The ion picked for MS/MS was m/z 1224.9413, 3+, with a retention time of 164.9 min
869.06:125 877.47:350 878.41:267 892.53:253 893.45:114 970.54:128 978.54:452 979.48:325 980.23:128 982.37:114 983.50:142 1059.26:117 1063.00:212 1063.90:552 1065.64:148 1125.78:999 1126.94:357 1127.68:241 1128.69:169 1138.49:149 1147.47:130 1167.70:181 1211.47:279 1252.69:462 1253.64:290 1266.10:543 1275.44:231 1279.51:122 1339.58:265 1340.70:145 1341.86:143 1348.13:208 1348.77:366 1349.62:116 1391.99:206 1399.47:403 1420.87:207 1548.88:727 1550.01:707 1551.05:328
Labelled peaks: y(8)+ at 877.47, y(9)+ at 978.54, y(10)+ at 1125.78, y(19)++ at 1063.00, y(22)++ at 1211.47, b(6)+ at 892.53, b(10)+ at 1252.69, b(12)+ at 1420.87, b(13)+ at 1548.88, b(20)++ at 1167.70, b(23)++ or y(25)++ at 1348.13, b(6)+ iso1 at 893.45, y(10)+ iso1 at 1126.94, b(10)+ iso1 at 1253.64, b(13)+ iso1 at 1550.01
Sequence: (+229.16)-TM(+15.99)TLSLSASDPAQPDDVDDETIFTPDVVVVLH, 0.90
Modifications: a TMT 6/10/11-plex tag on the N-terminus and oxidation on M2; Elemental formula: C157[13C]4H255N36[15N]O58S; Share of listed intensity explained: 51%; Cleavages seen: 8 of 31; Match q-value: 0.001; Source protein: Ubiquitin-activating enzyme E1 1 (PAPYR_214, A0ABQ8UWM5); Protein positions: 1088-1119; Organism: Paratrimastix pyriformis; Precursor neutral mass: 3671.802 Da; Stretches of unproven order: T1-L6, S7-D10, P11-A12, P14-E20, T21-I22, P25-H32

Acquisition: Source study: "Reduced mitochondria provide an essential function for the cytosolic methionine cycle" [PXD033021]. Origin (species): Paratrimastix pyriformis. Cleavage enzyme: trypsin. Instrument used: Orbitrap Fusion. Fragmentation used: CID. Fragment tolerance: 0.5 m/z.